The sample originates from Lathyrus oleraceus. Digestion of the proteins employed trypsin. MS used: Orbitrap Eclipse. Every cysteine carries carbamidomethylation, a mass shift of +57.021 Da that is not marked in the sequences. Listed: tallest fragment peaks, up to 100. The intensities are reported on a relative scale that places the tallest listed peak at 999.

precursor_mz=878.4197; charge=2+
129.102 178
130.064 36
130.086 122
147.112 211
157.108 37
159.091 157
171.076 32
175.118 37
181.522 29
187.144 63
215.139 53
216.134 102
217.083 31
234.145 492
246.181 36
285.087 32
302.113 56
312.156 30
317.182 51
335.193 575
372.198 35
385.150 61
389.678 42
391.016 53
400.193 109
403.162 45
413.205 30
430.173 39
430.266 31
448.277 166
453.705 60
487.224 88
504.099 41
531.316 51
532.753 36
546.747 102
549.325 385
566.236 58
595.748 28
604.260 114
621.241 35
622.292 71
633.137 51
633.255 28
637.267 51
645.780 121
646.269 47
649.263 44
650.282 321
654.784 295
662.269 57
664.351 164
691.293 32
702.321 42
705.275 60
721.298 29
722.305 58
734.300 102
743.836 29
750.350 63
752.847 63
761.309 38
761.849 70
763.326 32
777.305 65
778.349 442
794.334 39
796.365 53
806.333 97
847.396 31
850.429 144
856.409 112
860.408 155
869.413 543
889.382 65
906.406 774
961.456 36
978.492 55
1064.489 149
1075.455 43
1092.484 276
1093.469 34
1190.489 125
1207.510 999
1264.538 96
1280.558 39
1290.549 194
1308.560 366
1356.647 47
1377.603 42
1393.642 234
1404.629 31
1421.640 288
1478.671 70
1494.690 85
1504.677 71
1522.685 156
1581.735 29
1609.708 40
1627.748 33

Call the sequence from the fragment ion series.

The precursor is at m/z 878.4197, its charge is 2+, and its neutral mass is 1754.825 Da.

y ions read from the C-terminal end; the starting point is water plus a proton (19.018):
y1 147.112: +128.094 = K
y2 234.145: +87.033 = S
y3 335.193: +101.048 = T
y4 448.277: +113.084 = L/I
y5 549.325: +101.048 = T
y6 664.351: +115.026 = D
y7 850.429: +186.078 = W
y8 978.492: +128.063 = Q
y ion 1356.647: +378.155 = a gap that this step does not resolve
Subtract the last y ion from the whole peptide (MH+): 399.19 = a gap that this step does not resolve

b series | from N-terminus | start H+ (1.007):
b ion 400.193: +399.186 = a gap that this step does not resolve
b ion 487.224: +87.031 = S
b ion 650.282: +163.058 = Y
b ion 778.349: +128.067 = Q
b ion 906.406: +128.057 = Q
b ion 1092.484: +186.078 = W
b ion 1207.510: +115.026 = D
b ion 1308.560: +101.050 = T
b ion 1421.640: +113.080 = L/I
b ion 1522.685: +101.045 = T
Delta (MH+ - H2O - last b): 215.14 = a gap, perhaps K + S

So far the sequence reads [399.186]SYQQWDTLTSK, with masses in place of the unread parts. Leu and Ile weigh the same, so both are written L.

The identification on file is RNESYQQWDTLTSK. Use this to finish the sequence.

Gap 399.186 -> RNE (399.187)
The whole peptide comes to 1754.822 Da, against 1754.825 measured.

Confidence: 0.99
Identified fragments: 147.112 y1 | 234.145 y2 | 335.193 y3 | 448.277 y4 | 549.325 y5 | 664.351 y6 | 850.429 y7 | 978.492 y8 | 1356.647 y11 | 400.193 b3 | 487.224 b4 | 650.282 b5 | 778.349 b6 | 906.406 b7 | 453.705 b7^2 | 1092.484 b8 | 546.747 b8^2 | 1207.510 b9 | 604.260 b9^2 | 1308.560 b10 | 654.784 b10^2 | 1421.640 b11 | 1522.685 b12 | 761.849 b12^2 | 129.102 y1-H2O | 130.086 y1-NH3 | 216.134 y2-H2O | 317.182 y3-H2O | 430.266 y4-H2O | 531.316 y5-H2O | 961.456 y8-NH3 | 889.382 b7-NH3 | 1075.455 b8-NH3 | 1190.489 b9-NH3 | 595.748 b9-NH3^2 | 1290.549 b10-H2O | 645.780 b10-H2O^2 | 646.269 b10-NH3^2 | 1404.629 b11-NH3 | 702.321 b11-H2O^2 | 1504.677 b12-H2O | 752.847 b12-H2O^2 | 796.365 b13-H2O^2 | 372.198 a3 | 622.292 a5 | 750.350 a6 | 1064.489 a8 | 1280.558 a10 | 1393.642 a11 | 1494.690 a12 | 869.413 p-H2O^2 | 187.144 int TL-CO | 215.139 int TL | 217.083 int ES | 302.113 int WD | 385.150 int WDT-H2O | 403.162 int WDT | 430.173 int QWD | 159.091 immonium W